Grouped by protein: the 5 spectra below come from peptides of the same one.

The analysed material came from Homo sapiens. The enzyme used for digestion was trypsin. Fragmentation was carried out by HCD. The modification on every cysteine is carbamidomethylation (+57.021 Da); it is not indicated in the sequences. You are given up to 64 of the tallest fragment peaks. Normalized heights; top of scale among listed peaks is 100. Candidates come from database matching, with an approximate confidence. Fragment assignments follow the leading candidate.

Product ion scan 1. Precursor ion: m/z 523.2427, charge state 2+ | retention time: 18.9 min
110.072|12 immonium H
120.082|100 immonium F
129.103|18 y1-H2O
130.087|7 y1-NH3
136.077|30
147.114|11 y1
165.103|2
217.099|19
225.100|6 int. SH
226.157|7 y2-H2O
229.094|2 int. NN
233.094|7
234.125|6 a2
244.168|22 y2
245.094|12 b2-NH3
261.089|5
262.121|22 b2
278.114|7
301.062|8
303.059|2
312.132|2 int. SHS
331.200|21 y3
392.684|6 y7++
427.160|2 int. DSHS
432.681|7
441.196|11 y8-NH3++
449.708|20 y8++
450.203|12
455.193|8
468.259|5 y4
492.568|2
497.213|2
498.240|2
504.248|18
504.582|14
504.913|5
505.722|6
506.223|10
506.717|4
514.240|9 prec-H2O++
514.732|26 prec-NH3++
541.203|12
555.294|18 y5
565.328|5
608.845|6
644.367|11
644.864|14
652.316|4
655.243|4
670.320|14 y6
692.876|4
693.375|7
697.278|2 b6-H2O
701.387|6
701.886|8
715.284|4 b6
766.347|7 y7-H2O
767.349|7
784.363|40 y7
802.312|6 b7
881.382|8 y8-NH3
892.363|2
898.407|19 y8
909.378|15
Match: FNNDSHSPK - 0.99

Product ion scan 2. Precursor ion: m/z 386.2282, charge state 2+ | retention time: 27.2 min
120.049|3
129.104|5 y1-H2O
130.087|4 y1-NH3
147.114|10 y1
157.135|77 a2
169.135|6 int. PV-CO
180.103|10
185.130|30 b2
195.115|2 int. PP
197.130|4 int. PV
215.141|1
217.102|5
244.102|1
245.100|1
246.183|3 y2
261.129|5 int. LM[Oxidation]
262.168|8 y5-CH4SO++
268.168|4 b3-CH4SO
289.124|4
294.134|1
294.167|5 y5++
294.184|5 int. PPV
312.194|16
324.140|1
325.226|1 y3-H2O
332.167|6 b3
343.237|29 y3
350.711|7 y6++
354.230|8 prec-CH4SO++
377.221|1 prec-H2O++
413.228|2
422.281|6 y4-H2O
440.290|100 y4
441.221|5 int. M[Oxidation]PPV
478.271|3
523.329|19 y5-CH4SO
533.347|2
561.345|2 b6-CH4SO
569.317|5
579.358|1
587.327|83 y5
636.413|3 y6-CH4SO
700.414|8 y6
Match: ALM[Oxidation]PPVK - 0.99

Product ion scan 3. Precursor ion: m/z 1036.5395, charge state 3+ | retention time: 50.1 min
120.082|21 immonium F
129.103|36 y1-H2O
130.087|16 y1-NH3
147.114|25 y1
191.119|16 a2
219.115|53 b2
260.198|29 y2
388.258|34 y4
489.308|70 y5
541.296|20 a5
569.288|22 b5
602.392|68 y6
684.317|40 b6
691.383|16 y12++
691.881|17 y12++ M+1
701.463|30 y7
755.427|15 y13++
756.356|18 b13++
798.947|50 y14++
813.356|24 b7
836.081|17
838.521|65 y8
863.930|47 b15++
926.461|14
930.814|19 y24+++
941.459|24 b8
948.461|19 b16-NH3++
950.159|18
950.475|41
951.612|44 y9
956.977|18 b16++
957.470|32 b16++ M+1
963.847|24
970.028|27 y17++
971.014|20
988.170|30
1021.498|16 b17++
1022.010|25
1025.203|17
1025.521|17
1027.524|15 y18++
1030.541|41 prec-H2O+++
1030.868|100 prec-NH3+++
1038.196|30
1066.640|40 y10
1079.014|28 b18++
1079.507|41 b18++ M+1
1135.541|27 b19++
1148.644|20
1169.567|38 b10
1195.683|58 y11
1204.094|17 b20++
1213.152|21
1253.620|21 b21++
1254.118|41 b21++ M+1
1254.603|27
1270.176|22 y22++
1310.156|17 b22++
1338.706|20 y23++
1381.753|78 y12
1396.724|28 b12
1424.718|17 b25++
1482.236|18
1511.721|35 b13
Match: FAVNHDEKLDLNDSKWEDIHVITGALK - 0.99

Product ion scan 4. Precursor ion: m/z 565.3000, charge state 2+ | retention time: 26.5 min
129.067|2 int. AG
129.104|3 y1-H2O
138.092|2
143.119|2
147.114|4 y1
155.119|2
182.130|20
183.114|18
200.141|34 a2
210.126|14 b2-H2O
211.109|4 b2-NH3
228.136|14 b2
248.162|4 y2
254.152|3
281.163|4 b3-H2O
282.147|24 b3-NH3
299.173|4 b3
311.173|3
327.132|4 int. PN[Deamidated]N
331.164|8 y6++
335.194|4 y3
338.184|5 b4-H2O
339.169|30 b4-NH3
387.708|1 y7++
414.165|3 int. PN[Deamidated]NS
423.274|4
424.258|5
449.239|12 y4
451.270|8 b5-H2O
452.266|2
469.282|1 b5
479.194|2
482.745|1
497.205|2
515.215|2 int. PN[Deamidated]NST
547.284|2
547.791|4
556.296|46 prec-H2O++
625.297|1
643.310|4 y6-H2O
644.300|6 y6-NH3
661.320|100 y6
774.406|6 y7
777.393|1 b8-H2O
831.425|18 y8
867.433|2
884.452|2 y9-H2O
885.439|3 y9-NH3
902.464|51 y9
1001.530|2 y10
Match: QVAGLPN[Deamidated]NSTK - 0.90 / QVAGLPNN[Deamidated]STK - 0.10

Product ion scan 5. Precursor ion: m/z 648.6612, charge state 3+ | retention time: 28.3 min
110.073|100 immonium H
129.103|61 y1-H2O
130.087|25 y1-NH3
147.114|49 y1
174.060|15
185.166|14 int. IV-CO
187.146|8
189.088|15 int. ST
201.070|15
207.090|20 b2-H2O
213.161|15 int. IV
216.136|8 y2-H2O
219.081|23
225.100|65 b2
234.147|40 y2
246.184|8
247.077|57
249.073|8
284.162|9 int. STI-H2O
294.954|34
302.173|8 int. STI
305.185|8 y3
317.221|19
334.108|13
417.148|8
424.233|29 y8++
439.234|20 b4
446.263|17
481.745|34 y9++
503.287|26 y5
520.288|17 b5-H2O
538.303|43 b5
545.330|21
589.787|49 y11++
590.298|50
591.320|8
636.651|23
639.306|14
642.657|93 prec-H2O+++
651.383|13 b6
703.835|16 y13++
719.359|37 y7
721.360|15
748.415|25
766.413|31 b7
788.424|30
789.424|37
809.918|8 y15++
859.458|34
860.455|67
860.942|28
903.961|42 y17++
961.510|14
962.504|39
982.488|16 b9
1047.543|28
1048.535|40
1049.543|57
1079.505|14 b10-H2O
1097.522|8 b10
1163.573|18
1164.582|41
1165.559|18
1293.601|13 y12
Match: HSTIVLDTN[Deamidated]DKESPTASK - 0.99

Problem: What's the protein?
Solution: Rho GTPase-activating protein 12 (ARHGAP12, Q8IWW6).

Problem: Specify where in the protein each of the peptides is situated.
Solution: ALMPPVK (76-82), QVAGLPNNSTK (83-93), FNNDSHSPK (159-167), HSTIVLDTNDKESPTASK (422-439), FAVNHDEKLDLNDSKWEDIHVITGALK (705-731).

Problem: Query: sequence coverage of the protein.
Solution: That is 72 of 846 residues, so 9%.